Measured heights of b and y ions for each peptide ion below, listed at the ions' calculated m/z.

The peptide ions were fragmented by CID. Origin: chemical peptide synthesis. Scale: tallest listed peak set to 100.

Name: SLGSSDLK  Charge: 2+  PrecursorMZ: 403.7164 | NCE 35
147.113=1 y1+
201.123=27 b2+
258.145=1 b3+
260.197=2 y2+
275.148=1 y5++
303.658=11 y6++
345.177=1 b4+
360.200=2 y7++
375.224=5 y3+
432.209=1 b5+
462.256=1 y4+
547.236=3 b6+
549.288=2 y5+
606.309=100 y6+
660.320=1 b7+
719.393=1 y7+

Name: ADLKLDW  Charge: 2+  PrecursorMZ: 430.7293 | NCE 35
187.071=31 b2+
205.097=22 y1+
271.171=1 b5++
281.155=1 y4++
300.155=8 b3+
320.124=10 y2+
328.684=1 b6++
337.697=4 y5++
395.211=2 y6++
433.208=1 y3+
541.334=7 b5+
561.303=31 y4+
656.361=54 b6+
674.387=100 y5+
789.414=9 y6+

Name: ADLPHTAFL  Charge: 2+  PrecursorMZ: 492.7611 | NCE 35
187.071=12 b2+
279.170=39 y2+
300.155=20 b3+
318.161=1 b6++
343.187=1 y6++
350.207=1 y3+
353.680=2 b7++
397.208=1 b4+
399.729=67 y7++
427.214=76 b8++
451.255=5 y4+
457.243=3 y8++
534.267=8 b5+
588.314=5 y5+
635.315=4 b6+
685.367=100 y6+
706.352=41 b7+
798.451=35 y7+
853.420=100 b8+
913.478=3 y8+

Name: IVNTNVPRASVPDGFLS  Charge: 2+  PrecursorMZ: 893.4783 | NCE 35
327.203=1 b3+
366.202=1 y3+
423.224=1 y4+
428.250=1 b4+
483.280=1 b9++
538.251=1 y5+
542.293=2 b5+
573.301=1 y11++
576.330=1 b11++
622.835=1 y12++
635.304=75 y6+
641.362=7 b6+
679.857=1 y13++
682.370=1 b13++
710.881=1 b14++
730.381=1 y14++
734.372=8 y7+
738.414=1 b7+
784.415=19 b15++
787.402=3 y15++
821.404=2 y8+
840.957=21 b16++
894.516=1 b8+
965.553=4 b9+
1048.542=1 y10+
1052.585=6 b10+
1145.595=29 y11+
1151.653=100 b11+
1244.663=4 y12+
1248.706=1 b12+
1358.706=1 y13+
1363.733=2 b13+
1420.754=1 b14+
1459.754=1 y14+
1567.823=1 b15+
1573.797=1 y15+

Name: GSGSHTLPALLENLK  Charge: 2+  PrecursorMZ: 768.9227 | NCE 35
260.197=1 y2+
289.114=1 b4+
369.182=1 b8++
374.240=4 y3+
404.701=1 b9++
426.173=6 b5+
449.274=1 y8++
461.243=2 b10++
503.282=6 y4+
517.785=2 b11++
527.221=7 b6+
556.340=1 y10++
582.306=2 b12++
616.366=19 y5+
624.869=11 y11++
639.328=3 b13++
640.305=31 b7+
668.385=2 y12++
695.870=5 b14++
696.896=5 y13++
729.451=6 y6+
737.358=4 b8+
740.412=9 y14++
800.488=2 y7+
808.395=3 b9+
897.540=100 y8+
921.479=9 b10+
1010.624=28 y9+
1034.563=7 b11+
1111.672=25 y10+
1163.605=7 b12+
1248.731=2 y11+
1277.648=4 b13+
1335.763=1 y12+
1390.733=4 b14+
1392.785=1 y13+
1479.817=1 y14+

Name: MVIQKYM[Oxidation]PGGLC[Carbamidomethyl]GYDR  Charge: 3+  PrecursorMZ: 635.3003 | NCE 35
227.108=1 y3++
231.116=7 b2+
290.146=1 y2+
335.634=1 y5++
344.200=3 b3+
382.212=1 b6++
392.176=1 y6++
420.687=2 y7++
449.198=1 y8++
453.209=1 y3+
455.730=3 b7++
472.259=1 b4+
497.724=15 y9++
504.256=2 b8++
510.231=5 y4+
532.767=7 b9++
561.278=2 b10++
571.242=4 y10++
600.354=1 b5+
617.820=16 b11++
652.774=2 y11++
670.261=8 y5+
697.835=2 b12++
726.346=1 b13++
763.417=1 b6+
780.850=19 y13++
783.345=3 y6+
807.878=1 b14++
837.392=100 y14++
840.367=5 y7+
865.391=3 b15++
886.927=6 y15++
897.388=1 y8+
910.453=8 b7+
994.441=7 y9+
1007.505=1 b8+
1064.527=2 b9+
1121.548=1 b10+
1141.476=1 y10+
1234.632=1 b11+
1304.540=1 y11+
1394.663=1 b12+

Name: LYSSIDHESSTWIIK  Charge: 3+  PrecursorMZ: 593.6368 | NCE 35
187.144=1 y3++
260.197=1 y2+
277.155=7 b2+
330.708=1 y5++
364.187=1 b3+
373.281=1 y3+
374.224=1 y6++
408.698=1 b7++
417.740=1 y7++
451.219=1 b4+
473.219=1 b8++
482.261=1 y8++
516.735=1 b9++
550.790=1 y9++
559.360=1 y4+
560.251=1 b10++
564.303=1 b5+
608.304=2 y10++
660.408=1 y5+
664.846=2 y11++
679.330=1 b6+
703.815=1 b12++
708.362=6 y12++
747.440=1 y6+
751.878=100 y13++
760.357=1 b13++
816.389=1 b7+
816.899=1 b14++
833.410=10 y14++
834.472=2 y7+
945.431=1 b8+
963.515=1 y8+
1032.463=1 b9+
1100.573=1 y9+
1119.495=1 b10+
1215.600=1 y10+
1220.543=1 b11+
1328.684=1 y11+
1415.717=1 y12+

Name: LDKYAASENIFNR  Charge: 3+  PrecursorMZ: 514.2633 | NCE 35
175.119=1 y1+
179.110=1 b3++
218.619=1 y3++
229.118=2 b2+
260.642=1 b4++
275.161=2 y4++
289.162=11 y2+
296.160=1 b5++
331.679=3 b6++
332.182=6 y5++
357.213=3 b3+
375.195=2 b7++
396.704=2 y6++
436.230=100 y3+
439.716=9 b8++
440.220=10 y7++
475.738=3 y8++
496.738=23 b9++
520.277=1 b4+
549.314=15 y4+
553.280=53 b10++
591.314=6 b5+
592.788=2 y10++
626.814=3 b11++
656.836=5 y11++
662.351=11 b6+
663.357=20 y5+
683.836=1 b12++
714.349=4 y12++
749.383=6 b7+
792.400=1 y6+
878.425=6 b8+
879.432=3 y7+
950.469=1 y8+
992.468=7 b9+
1021.506=1 y9+
1105.552=1 b10+
1184.569=1 y10+

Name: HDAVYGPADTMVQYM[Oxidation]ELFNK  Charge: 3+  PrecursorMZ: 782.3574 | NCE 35
253.093=1 b2+
261.156=10 y2+
261.158=10 y4++
322.145=1 b6++
324.130=2 b3+
325.679=1 y5++
399.197=6 y6++
406.190=4 b8++
408.224=35 y3+
423.199=8 b4+
463.704=3 b9++
480.728=9 y7++
514.228=16 b10++
521.308=18 y4+
544.758=9 y8++
586.262=12 b5+
594.292=19 y9++
629.282=35 b12++
643.283=11 b6+
650.351=18 y5+
659.812=15 y10++
693.311=26 b13++
710.336=12 y11++
740.336=22 b7+
774.843=9 b14++
797.386=19 y6+
803.368=4 y13++
811.373=10 b8+
848.361=13 b15++
851.894=13 y14++
880.405=6 y15++
912.882=48 b16++
926.400=13 b9+
960.450=46 y7+
961.937=24 y16++
969.424=100 b17++
1011.471=2 y17++
1027.448=18 b10+
1046.990=5 y18++
1088.508=27 y8+
1099.980=22 b19++
1104.503=2 y19++
1158.488=16 b11+
1187.577=30 y9+
1257.557=8 b12+
1318.617=3 y10+
1385.615=5 b13+
1419.665=1 y11+
1548.679=1 b14+
1937.841=1 b17+

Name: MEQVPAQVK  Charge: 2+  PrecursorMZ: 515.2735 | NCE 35
147.113=1 y1+
223.142=1 y4++
246.181=3 y2+
261.090=21 b2+
271.668=4 y5++
321.203=1 y6++
374.240=1 y3+
385.232=13 y7++
389.149=30 b3+
445.277=2 y4+
449.753=6 y8++
488.217=54 b4+
542.330=100 y5+
585.270=2 b5+
641.398=31 y6+
656.307=1 b6+
769.457=56 y7+
784.366=4 b7+
883.434=6 b8+
898.499=5 y8+

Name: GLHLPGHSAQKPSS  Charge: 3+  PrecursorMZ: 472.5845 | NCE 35
171.113=4 b2+
193.082=2 y2+
211.132=1 b4++
259.658=1 b5++
288.169=2 b6++
290.135=53 y3+
308.172=79 b3+
309.166=13 y6++
352.682=5 y7++
356.698=72 b7++
400.214=43 b8++
418.230=14 y4+
421.212=68 y8++
421.256=68 b4+
435.733=19 b9++
449.723=12 y9++
498.249=96 y10++
499.762=13 b10++
518.309=2 b5+
546.288=77 y5+
554.791=100 y11++
563.809=15 b11++
575.330=7 b6+
612.336=4 b12++
617.325=30 y6+
623.320=34 y12++
655.852=5 b13++
679.862=2 y13++
704.357=59 y7+
712.389=8 b7+
799.421=1 b8+
841.416=1 y8+
870.458=1 b9+
898.438=1 y9+
995.490=5 y10+
998.517=1 b10+

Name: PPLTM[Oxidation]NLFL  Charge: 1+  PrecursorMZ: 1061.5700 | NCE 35
308.197=9 b3+
392.254=1 y3+
409.245=33 b4+
506.297=1 y4+
556.280=30 b5+
653.333=34 y5+
670.323=27 b6+
754.380=6 y6+
783.407=100 b7+
867.464=10 y7+
930.475=98 b8+
964.517=30 y8+

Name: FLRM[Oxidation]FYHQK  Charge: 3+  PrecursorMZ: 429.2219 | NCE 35
138.089=1 y2++
147.113=5 y1+
206.619=5 y3++
209.134=3 b3++
261.160=9 b2+
275.171=14 y2+
282.652=7 b4++
288.150=7 y4++
356.186=7 b5++
361.685=4 y5++
412.230=62 y3+
435.202=1 y6++
437.718=4 b6++
506.247=28 b7++
513.253=67 y7++
564.296=6 b4+
569.795=100 y8++
570.276=100 b8++
575.294=23 y4+
711.365=12 b5+
722.362=5 y5+
869.397=1 y6+
874.428=7 b6+
1011.487=2 b7+
1025.499=1 y7+